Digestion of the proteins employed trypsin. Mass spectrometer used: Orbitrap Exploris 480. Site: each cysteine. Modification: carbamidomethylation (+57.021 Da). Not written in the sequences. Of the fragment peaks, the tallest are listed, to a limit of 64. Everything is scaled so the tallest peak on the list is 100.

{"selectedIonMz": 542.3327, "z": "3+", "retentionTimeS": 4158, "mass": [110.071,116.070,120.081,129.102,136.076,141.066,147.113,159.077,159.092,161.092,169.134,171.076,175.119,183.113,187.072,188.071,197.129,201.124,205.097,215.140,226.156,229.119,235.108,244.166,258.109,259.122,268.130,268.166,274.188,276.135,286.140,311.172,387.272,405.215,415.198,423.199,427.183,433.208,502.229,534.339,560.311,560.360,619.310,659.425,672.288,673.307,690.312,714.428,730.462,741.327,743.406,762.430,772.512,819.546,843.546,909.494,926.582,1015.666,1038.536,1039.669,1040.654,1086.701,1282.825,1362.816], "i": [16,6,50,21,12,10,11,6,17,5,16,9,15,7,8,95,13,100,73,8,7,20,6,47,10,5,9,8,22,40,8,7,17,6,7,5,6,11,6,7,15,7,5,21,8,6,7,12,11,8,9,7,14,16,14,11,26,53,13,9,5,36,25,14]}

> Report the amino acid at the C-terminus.
Lysine, i.e. K.

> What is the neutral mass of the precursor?
Result 1623.976 Da; calc: (m/z − 1.00728) × 3.

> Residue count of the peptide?
15 residues.

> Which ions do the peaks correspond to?
y1 +K = 147.113, y2 +P = 244.166, y7 = 819.546, y9 +PV = 1015.666, y10 +A = 1086.701, y12 +PV = 1282.825, b2 +DI = 229.119, y1-H2O = 129.102, y2-H2O = 226.156, a2 = 201.124, int PVA = 268.166, int NPV = 311.172, int PVHLL = 560.360, int PVHLLV = 659.425, Imm-H = 110.071

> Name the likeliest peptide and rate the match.
DINPVAPVHLLVIPK [99%]

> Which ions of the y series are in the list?
y1, y2, y7, y9, y10 and y12.